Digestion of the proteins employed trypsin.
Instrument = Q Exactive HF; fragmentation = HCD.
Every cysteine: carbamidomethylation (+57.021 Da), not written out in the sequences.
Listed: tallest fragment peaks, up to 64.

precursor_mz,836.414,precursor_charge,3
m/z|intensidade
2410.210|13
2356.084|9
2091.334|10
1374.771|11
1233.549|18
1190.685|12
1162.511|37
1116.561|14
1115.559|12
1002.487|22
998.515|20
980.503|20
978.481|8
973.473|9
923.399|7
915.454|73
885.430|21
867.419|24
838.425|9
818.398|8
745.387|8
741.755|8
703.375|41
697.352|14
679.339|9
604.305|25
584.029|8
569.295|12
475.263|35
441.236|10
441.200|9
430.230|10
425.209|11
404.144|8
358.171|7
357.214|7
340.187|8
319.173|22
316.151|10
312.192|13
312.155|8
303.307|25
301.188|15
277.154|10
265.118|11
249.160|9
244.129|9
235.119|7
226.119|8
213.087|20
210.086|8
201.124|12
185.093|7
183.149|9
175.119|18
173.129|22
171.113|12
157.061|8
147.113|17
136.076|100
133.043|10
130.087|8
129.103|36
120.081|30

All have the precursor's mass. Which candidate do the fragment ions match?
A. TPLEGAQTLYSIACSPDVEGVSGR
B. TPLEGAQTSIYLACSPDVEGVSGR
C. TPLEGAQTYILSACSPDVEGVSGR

B, TPLEGAQTSIYLACSPDVEGVSGR. Looking at matched b and y ions, we get 14 for A, 16 for B and 14 for C.

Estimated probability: 0.99
Fragment annotation: immonium C(cam) (133.043); immonium Y (136.076); a2 (171.113); internal-SI-CO (173.129); y1 (175.119); internal-SP (185.093); internal-SI (201.124); internal-PD (213.087); internal-GVS-H2O (226.119); internal-GVS (244.129); internal-IY-CO (249.160); internal-IY (277.154); internal-PDV (312.155); b3 (312.192); y3 (319.173); internal-PLE (340.187); internal-GAQT (358.171); internal-QTSI (430.230); internal-PDVE (441.200); b4 (441.236); y5 (475.263); b6 (569.295); y6 (604.305); b7-H2O (679.339); b7 (697.352); y7 (703.375); y8 (818.398); b9-H2O (867.419); b9 (885.430); y9 (915.454); b10-H2O (980.503); b10 (998.515); y10 (1002.487); y11 (1162.511); y12 (1233.549)